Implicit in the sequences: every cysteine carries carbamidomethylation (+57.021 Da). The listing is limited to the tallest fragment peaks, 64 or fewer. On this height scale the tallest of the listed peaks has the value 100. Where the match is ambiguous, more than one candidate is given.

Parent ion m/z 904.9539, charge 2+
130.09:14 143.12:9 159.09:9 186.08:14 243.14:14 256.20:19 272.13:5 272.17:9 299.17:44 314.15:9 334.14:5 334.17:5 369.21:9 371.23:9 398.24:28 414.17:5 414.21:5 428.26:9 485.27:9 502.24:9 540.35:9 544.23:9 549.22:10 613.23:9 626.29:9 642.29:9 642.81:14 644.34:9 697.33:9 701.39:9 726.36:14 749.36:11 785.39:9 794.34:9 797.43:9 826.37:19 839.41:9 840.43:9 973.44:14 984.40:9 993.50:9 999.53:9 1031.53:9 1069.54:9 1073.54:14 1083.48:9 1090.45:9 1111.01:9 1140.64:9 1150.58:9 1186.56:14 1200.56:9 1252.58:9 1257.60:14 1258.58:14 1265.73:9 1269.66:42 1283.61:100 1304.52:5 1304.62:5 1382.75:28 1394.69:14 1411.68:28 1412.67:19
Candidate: ANLVQPPYSILCDYR (0.90)
Formula: C81H125N21O24S; Mass error: +0.3 ppm; Bond coverage: 6 of 14; Neutral mass: 1807.893 Da
Peaks accounted for: y4 (613.23), y6 (839.41), y9 (1186.56), y10 (1283.61), y11 (1411.68), b3 (299.17), b4 (398.24), y11-H2O^2 (697.33), internal ILCD (502.24)

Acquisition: Sample details: organism: Schwanniomyces etchellsii; strain: CECT 11406; material: yeast cells. The digestion used trypsin. MS instrument: TripleTOF 6600+.